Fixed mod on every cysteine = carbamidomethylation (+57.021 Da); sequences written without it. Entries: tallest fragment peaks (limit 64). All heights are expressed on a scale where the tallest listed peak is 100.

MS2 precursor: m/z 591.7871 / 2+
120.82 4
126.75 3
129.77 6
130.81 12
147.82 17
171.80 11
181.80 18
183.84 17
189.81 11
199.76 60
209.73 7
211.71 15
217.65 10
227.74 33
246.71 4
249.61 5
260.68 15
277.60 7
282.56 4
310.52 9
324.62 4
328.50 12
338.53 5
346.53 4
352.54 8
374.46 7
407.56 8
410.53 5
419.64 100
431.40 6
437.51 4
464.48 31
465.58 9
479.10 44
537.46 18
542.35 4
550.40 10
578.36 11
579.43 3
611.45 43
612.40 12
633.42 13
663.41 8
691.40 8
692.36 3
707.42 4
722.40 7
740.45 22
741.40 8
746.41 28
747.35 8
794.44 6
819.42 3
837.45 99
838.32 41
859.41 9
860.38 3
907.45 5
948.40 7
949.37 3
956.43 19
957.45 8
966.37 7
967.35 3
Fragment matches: 407.56 (y3+) | 419.64 (y7++) | 464.48 (y4+) | 465.58 (y4+ 13C) | 611.45 (y5+) | 612.40 (y5+ 13C) | 691.40 (a6+) | 722.40 (y6-H2O+) | 740.45 (y6+) | 741.40 (y6+ 13C) | 819.42 (y7-H2O+) | 837.45 (y7+) | 838.32 (y7+ 13C)
What it could be:
1. ESEPEFGFLK	0.99
Modified residues: none; Chemical formula: C55H79N11O18; Mass error: -0.7 ppm; Matched intensity: 42%; Cleavages seen: 5 of 9; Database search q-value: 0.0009; Organism: Drosophila melanogaster

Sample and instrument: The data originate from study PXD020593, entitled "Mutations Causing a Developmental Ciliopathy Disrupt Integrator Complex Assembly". The study's record names Drosophila melanogaster and Homo sapiens. Experimental condition: strain: S2. Enzyme: trypsin. Analysis was carried out on Orbitrap Fusion. Fragments were measured at unit resolution, so match them within 0.5 m/z.